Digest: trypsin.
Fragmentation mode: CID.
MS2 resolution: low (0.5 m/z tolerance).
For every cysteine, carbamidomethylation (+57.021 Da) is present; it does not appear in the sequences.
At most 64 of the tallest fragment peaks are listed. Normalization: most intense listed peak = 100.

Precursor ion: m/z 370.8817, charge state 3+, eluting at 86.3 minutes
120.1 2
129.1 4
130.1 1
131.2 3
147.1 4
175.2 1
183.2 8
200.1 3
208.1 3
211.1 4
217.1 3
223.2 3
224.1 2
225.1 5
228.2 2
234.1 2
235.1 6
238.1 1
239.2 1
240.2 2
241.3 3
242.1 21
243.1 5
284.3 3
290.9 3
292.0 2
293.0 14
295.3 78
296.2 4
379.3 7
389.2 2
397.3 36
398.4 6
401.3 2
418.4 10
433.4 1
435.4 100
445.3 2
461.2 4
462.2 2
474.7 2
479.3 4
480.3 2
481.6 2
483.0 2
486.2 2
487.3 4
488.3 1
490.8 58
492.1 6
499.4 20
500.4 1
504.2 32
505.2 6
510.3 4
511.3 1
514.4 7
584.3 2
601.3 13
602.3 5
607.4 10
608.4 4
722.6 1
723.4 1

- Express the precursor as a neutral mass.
  Using (m/z − 1.00728) × 3, the mass is 1109.623 Da.

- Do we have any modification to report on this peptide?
  No, nothing to report.

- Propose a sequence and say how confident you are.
  LQFDPILHK
Conf.: 0.99

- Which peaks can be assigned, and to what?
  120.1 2 n/a
129.1 4 y1-18
130.1 1 n/a
131.2 3 n/a
147.1 4 y1
175.2 1 n/a
183.2 8 n/a
200.1 3 n/a
208.1 3 n/a
211.1 4 n/a
217.1 3 n/a
223.2 3 n/a
224.1 2 n/a
225.1 5 b2-17
228.2 2 n/a
234.1 2 n/a
235.1 6 n/a
238.1 1 n/a
239.2 1 n/a
240.2 2 n/a
241.3 3 n/a
242.1 21 b2
243.1 5 n/a
284.3 3 n/a
290.9 3 n/a
292.0 2 n/a
293.0 14 n/a
295.3 78 n/a
296.2 4 n/a
379.3 7 n/a
389.2 2 n/a
397.3 36 y3
398.4 6 y3 13C
401.3 2 n/a
418.4 10 n/a
433.4 1 n/a
435.4 100 y7^2
445.3 2 n/a
461.2 4 n/a
462.2 2 n/a
474.7 2 n/a
479.3 4 n/a
480.3 2 n/a
481.6 2 n/a
483.0 2 n/a
486.2 2 b4-18
487.3 4 n/a
488.3 1 n/a
490.8 58 n/a
492.1 6 n/a
499.4 20 y8^2
500.4 1 n/a
504.2 32 b4
505.2 6 b4 13C
510.3 4 y4
511.3 1 y4 13C
514.4 7 n/a
584.3 2 n/a
601.3 13 b5
602.3 5 b5 13C
607.4 10 y5
608.4 4 y5 13C
722.6 1 n/a
723.4 1 n/a

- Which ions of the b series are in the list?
  b2, b4 and b5.

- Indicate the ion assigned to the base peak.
  The peak at m/z 435.4 is assigned to y7^2, which represents the last 7 residues (FDPILHK), charge 2+.

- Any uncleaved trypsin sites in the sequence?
  No.

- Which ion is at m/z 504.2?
  That's b4 at m/z 504.2, in other words the first 4 residues (LQFD), charge 1+.